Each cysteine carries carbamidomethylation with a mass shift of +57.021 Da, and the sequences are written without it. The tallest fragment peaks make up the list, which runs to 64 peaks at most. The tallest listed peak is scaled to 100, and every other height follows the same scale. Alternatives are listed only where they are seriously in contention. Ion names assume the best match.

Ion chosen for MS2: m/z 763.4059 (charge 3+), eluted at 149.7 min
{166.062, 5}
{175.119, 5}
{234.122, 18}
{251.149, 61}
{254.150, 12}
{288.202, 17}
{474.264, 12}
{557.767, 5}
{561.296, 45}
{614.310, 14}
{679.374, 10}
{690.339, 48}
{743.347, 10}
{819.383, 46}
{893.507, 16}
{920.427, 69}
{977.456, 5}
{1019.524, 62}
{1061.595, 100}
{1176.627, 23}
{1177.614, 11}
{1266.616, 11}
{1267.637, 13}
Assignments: 175.12 (y1), 679.37 (y5), 893.51 (y7), 1061.60 (y9), 1176.63 (y10), 1019.52 (y18(2+)), 251.15 (b2), 743.35 (b7), 614.31 (b11(2+)), 474.26 (y8-NH3(2+))
Top hit: LHGSQGYLQKDPATLVELYR
Match probability: 90%
Modifications: none
Calculated mass: 2287.1961 Da
Precursor error: -0.1 ppm
Matched intensity: 51%
Protein: 3-hydroxyisobutyrate dehydrogenase family protein (PP_1143, Q88NR2)
Location: 273-292
Measured neutral mass: 2287.196 Da
Residues the ladder does not order: L1-H2, G3-Y7, L8-K10, P12-A13, T14-L15, V16-Y19
Further peaks fit a co-eluting peptide: GTLELNVHSSVEVTEESGELR (3+), giving 288.20 (y2), 561.30 (y5), 690.34 (y6), 819.38 (y7), 920.43 (y8)

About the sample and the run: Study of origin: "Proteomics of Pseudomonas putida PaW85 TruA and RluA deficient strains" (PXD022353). organism=Pseudomonas putida KT2440. Conditions of this sample: strain: PaW85 (KT2440 isogenic); material: whole cells; genotype: wild type; medium: M9 glucose + casamino acids; time: mid-log phase. Protease for the digest: trypsin. Instrument of acquisition: LTQ Orbitrap XL.